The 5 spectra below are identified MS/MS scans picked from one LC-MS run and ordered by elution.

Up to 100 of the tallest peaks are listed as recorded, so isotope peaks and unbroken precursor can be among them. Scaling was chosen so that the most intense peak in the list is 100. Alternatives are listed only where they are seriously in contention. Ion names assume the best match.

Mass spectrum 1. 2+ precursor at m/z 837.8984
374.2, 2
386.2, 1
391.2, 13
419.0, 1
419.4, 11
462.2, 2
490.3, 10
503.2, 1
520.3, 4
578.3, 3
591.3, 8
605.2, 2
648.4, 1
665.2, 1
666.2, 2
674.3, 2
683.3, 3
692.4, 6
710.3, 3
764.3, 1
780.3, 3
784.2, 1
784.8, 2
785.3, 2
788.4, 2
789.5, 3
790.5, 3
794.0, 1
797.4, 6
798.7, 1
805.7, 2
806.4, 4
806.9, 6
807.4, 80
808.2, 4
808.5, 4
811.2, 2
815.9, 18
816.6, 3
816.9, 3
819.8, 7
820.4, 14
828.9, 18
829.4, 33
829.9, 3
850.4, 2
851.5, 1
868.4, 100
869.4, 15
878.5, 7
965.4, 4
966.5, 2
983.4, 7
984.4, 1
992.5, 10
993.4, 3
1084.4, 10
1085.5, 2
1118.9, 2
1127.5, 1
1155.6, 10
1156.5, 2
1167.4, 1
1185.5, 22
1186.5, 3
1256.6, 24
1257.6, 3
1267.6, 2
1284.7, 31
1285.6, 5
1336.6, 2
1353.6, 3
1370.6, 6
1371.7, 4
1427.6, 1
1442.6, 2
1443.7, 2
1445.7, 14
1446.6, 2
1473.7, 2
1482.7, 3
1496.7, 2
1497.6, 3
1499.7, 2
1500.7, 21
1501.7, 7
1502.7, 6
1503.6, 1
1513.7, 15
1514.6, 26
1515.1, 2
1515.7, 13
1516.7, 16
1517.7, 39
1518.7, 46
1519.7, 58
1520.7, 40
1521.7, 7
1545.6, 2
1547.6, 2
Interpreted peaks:
y3-NH3: 374.2
y3: 391.2
b1: 419.4
b2: 490.3
y4: 520.3
b3: 591.3
y5: 683.3
b4: 692.4
y6-NH3: 780.3
b5-H2O: 789.5
b5-NH3: 790.5
y6: 797.4
b5: 807.4
precursor-H2O++: 829.4
y7: 868.4
y7 M+1: 869.4
b6: 878.5
y8-H2O: 965.4
y8: 983.4
y8 M+1: 984.4
b7: 992.5
b7 M+1: 993.4
y9: 1084.4
y9 M+1: 1085.5
b8: 1155.6
b8 M+1: 1156.5
y10: 1185.5
y10 M+1: 1186.5
y11: 1256.6
y11 M+1: 1257.6
b9: 1284.7
b9 M+1: 1285.6
b10-H2O: 1353.6
b10: 1371.7
b11-H2O: 1482.7
b11: 1500.7
b11 M+1: 1501.7
Interpretation: [TMTpro]-NATTDANYESER (high)
Chemical formula: C62[13C]7H108N18[15N]2O28; Calculated mass: 1673.7817 Da; Cleavages seen: 11 of 11; Neutral mass: 1673.782 Da

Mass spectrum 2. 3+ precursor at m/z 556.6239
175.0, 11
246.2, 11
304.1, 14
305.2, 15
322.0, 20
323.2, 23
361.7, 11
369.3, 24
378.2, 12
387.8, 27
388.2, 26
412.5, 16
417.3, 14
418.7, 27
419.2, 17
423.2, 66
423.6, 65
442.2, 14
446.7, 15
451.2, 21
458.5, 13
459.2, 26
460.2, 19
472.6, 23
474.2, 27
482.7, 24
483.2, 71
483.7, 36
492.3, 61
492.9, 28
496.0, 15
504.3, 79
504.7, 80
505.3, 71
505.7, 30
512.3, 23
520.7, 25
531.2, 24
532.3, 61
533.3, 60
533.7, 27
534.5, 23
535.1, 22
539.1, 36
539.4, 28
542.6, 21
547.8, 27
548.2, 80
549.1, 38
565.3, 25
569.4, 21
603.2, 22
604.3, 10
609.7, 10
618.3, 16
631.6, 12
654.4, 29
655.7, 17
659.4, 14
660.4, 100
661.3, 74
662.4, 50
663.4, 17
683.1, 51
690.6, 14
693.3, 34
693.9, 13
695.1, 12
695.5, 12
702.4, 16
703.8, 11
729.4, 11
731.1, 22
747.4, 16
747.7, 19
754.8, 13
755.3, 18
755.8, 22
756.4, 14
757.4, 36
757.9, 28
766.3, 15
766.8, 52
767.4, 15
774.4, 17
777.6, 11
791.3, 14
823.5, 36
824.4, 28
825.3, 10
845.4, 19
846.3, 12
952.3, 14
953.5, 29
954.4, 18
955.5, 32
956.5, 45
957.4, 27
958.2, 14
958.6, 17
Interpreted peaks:
y1: 175.0
y2: 304.1
y7++: 412.5
y3: 417.3
b6++: 423.2
b2: 459.2
b7++: 504.7
y4: 532.3
y5: 603.2
y5 M+1: 604.3
b4: 659.4
y6: 660.4
b11++: 683.1
b12++: 747.4
b5: 774.4
y7: 823.5
b6: 845.4
b6 M+1: 846.3
Interpretation: [TMTpro]-GPVTDAYGADLER (fairly high)
Chemical formula: C66[13C]7H115N17[15N]2O25; Calculated mass: 1666.8487 Da; Cleavages seen: 10 of 12; Neutral mass: 1666.850 Da

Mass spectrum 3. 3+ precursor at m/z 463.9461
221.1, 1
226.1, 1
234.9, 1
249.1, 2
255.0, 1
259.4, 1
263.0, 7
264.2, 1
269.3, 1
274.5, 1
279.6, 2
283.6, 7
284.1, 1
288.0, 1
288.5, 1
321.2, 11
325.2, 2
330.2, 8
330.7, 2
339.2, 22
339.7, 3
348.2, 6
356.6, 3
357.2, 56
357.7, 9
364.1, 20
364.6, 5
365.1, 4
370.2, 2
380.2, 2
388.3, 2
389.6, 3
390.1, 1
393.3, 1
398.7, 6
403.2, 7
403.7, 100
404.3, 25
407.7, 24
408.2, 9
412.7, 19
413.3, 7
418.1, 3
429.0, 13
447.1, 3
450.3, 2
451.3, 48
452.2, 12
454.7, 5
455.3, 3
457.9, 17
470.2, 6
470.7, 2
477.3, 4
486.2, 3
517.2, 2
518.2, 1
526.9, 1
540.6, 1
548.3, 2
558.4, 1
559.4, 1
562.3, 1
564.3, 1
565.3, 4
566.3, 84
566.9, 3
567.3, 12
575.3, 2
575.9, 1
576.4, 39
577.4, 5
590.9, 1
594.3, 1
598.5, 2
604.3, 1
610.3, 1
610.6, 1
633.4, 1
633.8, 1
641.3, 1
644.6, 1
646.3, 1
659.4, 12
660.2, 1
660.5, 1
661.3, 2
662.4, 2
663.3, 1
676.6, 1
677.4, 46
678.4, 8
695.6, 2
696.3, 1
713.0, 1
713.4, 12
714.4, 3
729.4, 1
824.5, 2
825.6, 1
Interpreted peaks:
b4++: 339.2
y3++: 357.2
b5-H2O++: 403.7
y4++: 407.7
b5++: 412.7
y1: 451.3
y1 M+1: 452.2
b2: 477.3
y2: 566.3
b3: 576.4
b3 M+1: 577.4
b4-H2O: 659.4
b4: 677.4
b4 M+1: 678.4
y3: 713.4
y3 M+1: 714.4
b5: 824.5
b5 M+1: 825.6
Interpretation: [TMTpro]-ATVTFDK[TMTpro] (high)
Chemical formula: C51[13C]14H106N10[15N]4O18; Calculated mass: 1388.8161 Da; Cleavages seen: 5 of 6; Neutral mass: 1388.816 Da

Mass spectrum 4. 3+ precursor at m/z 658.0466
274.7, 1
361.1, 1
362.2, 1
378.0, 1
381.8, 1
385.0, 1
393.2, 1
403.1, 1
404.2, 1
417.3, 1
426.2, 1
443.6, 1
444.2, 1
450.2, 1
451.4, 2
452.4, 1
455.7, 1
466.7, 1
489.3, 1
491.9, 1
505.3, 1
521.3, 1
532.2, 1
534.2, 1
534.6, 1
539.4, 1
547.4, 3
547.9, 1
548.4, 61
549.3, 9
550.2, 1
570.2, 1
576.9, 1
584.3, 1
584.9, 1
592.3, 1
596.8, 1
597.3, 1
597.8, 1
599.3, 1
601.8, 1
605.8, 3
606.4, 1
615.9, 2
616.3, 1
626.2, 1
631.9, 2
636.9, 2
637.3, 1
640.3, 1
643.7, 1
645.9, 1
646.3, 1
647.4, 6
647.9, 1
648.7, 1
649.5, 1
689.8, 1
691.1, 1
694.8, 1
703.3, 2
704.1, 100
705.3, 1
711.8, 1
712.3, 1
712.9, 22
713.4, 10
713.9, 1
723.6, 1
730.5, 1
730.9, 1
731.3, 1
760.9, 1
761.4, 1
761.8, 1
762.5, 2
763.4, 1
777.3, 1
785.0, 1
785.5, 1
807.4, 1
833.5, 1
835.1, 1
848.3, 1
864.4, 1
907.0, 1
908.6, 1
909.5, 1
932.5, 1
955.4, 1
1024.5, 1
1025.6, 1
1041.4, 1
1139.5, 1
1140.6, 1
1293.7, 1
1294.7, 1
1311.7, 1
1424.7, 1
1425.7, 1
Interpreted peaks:
y2: 548.4
y2 M+1: 549.3
b10-H2O++: 647.4
b11-H2O++: 704.1
b11++: 712.9
Interpretation: [TMTpro]-VTSGIFDDATIPK[TMTpro] (fairly high)
Chemical formula: C77[13C]14H148N16[15N]4O27; Calculated mass: 1971.1174 Da; Cleavages seen: 1 of 12; Neutral mass: 1971.118 Da

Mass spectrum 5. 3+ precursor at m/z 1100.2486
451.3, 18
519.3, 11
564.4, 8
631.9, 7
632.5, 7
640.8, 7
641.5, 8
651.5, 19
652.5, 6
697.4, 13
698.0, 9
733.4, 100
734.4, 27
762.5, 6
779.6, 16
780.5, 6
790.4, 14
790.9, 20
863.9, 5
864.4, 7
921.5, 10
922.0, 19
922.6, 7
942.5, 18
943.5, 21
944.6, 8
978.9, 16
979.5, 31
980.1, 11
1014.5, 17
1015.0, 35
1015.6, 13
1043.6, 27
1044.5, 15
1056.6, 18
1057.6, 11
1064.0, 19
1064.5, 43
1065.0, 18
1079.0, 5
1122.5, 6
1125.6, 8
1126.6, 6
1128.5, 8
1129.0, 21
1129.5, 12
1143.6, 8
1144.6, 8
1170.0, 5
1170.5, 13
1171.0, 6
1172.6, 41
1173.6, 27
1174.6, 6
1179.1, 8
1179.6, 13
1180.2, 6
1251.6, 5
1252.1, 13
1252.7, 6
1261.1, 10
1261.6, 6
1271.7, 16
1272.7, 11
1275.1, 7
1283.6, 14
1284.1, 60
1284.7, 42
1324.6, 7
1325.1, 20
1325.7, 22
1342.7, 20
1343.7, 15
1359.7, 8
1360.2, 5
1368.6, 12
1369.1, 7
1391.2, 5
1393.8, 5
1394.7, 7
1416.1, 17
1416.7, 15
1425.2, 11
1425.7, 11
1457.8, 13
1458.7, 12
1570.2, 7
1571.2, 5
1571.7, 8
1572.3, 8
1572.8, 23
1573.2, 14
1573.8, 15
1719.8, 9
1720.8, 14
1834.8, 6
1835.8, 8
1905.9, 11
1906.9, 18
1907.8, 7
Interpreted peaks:
y1: 451.3
b2: 519.3
y2: 564.4
b9++: 640.8
y3: 651.5
y3 M+1: 652.5
b10++: 697.4
b4: 733.4
b4 M+1: 734.4
y4-NH3: 762.5
y4: 779.6
y4 M+1: 780.5
b12++: 790.4
b13++: 864.4
b14++: 921.5
y5: 942.5
b6: 943.5
b15++: 979.5
b16++: 1015.0
y6: 1043.6
y6 M+1: 1044.5
b7: 1056.6
b7 M+1: 1057.6
b17++: 1064.5
y16++: 1079.0
y17++: 1122.5
b8-H2O: 1125.6
b8-H2O M+1: 1126.6
b18++: 1129.0
b8: 1143.6
y7: 1172.6
y7 M+1: 1173.6
b19++: 1179.6
b20-H2O++: 1251.6
a9: 1252.7
b20++: 1261.1
y8: 1271.7
y8 M+1: 1272.7
y20++: 1284.1
b21++: 1325.1
y9-NH3: 1325.7
y9: 1342.7
y9 M+1: 1343.7
b22++: 1368.6
y22++: 1391.2
b10: 1393.8
b23-NH3++ or b23-H2O++: 1416.1
b23++: 1425.2
y10: 1457.8
y10 M+1: 1458.7
y11: 1572.8
y12: 1719.8
y13: 1834.8
y13 M+1: 1835.8
y14: 1905.9
Interpretation: [TMTpro]-VDVDPLISHIADFDDAVETYQSLK[TMTpro] (high)
Chemical formula: C136[13C]14H234N30[15N]4O48; Calculated mass: 3297.7266 Da; Cleavages seen: 20 of 23; Neutral mass: 3297.724 Da

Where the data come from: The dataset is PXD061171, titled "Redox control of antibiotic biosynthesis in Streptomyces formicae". Biological source: Streptomyces formicae. Biomass from SFM agar (5 days, cellophane) lysed in SDS, chloroform/methanol precipitation, trypsin digestion in SDC, TMT16plex labelling, pooled, high-pH reversed-phase fractionation, LC-MS/MS on Orbitrap Eclipse. Conditions of this sample: material: whole-cell biomass; medium: SFM agar; time: 5 days growth. Proteolytic enzyme: trypsin. How were the spectra acquired? On Orbitrap Eclipse, using CID. Expect fragment mass errors of up to 0.5 m/z.